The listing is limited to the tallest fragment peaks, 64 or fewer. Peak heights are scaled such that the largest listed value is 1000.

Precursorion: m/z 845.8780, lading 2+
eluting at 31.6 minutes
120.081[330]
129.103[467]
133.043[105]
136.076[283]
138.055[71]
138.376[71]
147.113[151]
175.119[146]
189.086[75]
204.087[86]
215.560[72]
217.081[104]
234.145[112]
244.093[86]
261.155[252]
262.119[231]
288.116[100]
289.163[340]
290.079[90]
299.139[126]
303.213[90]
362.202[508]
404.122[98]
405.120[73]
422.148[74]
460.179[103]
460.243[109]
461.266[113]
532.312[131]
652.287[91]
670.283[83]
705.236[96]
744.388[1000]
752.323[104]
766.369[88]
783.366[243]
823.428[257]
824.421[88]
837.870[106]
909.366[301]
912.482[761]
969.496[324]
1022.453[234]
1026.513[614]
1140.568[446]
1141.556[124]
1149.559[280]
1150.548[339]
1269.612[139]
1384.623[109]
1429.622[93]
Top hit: FNC(+57.02)ENGGPAPDAVTNK
Estimated confidence: 0.99
Other contenders: none found
Mods: carbamidomethylation on C3; Molecular formula: C70H107N21O26S; Error: -0.1 ppm; Matched intensity: 59%; Species: Nasonia vitripennis; Precursor neutral mass: 1689.741 Da; Order not fixed by the main ion series: F1-N2, P8-A9, P10-D11
Peak labels:
120.081,Imm-F
129.103,y1-H2O
133.043,Imm-C(cam)
147.113,y1
244.093,int EN
261.155,y2
262.119,b2
290.079,int C(+57.02)E
362.202,y3
404.122,int NC(+57.02)E
405.120,b3-NH3
422.148,b3
461.266,y4
532.312,y5
705.236,b6-NH3
744.388,y7
912.482,y9
969.496,y10
1026.513,y11
1140.568,y12
1269.612,y13
1429.622,y14

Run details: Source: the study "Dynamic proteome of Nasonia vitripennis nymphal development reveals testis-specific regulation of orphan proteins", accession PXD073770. The sample was taken from Nasonia vitripennis. Proteolytic enzyme: trypsin. Instrument of acquisition: Q Exactive HF.